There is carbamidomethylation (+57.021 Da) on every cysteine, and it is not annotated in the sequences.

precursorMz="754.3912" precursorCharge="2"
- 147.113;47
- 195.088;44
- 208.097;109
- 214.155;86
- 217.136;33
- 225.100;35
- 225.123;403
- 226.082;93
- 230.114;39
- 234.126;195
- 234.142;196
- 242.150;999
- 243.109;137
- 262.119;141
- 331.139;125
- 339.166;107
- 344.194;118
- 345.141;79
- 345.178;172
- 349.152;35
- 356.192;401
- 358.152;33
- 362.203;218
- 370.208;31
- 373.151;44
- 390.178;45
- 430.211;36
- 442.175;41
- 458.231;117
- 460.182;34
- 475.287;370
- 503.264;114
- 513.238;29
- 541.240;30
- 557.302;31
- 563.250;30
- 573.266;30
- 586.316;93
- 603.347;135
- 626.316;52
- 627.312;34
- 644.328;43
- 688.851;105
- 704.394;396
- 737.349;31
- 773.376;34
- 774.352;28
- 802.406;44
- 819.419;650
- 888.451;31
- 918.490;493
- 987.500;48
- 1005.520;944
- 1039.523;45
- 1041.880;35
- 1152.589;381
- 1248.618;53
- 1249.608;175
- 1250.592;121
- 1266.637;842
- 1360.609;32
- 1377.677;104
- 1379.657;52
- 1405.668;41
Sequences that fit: {"LQNFSVDTQLQSK": 0.99}
Modifications: none
Formula: C65H106N18O23
Calculated monoisotopic mass: 1506.7678 Da
Precursor mass error: +0.0 ppm
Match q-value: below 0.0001
Taxon: Escherichia coli
Measured neutral mass: 1506.768 Da
Labelled peaks: {"y1": 147.113, "a2": 214.155, "b2-NH3": 225.123, "TQ internal": 230.114, "NF-CO internal": 234.126, "y2": 234.142, "b2": 242.150, "QN internal": 243.109, "NF internal": 262.119, "NFS-H2O internal": 331.139, "b3-NH3": 339.166, "y3-H2O": 344.194, "DTQ internal": 345.141, "y3-NH3": 345.178, "NFS internal": 349.152, "b3": 356.192, "y3": 362.203, "QLQ internal": 370.208, "QNF internal": 390.178, "y4": 475.287, "b4": 503.264, "b5-NH3": 573.266, "y5-NH3": 586.316, "y5": 603.347, "y6": 704.394, "y7": 819.419, "y8": 918.490, "y9": 1005.520, "y10": 1152.589, "y11-H2O": 1248.618, "y11-NH3": 1249.608, "y11": 1266.637}

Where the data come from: Experimental condition: organism: Bdellovibrio bacteriovorus; material: cells; extract: whole cell extract; method: Q Exactive, HCD, 120 min gradient. The enzyme used for digestion was trypsin. Frag. method: HCD.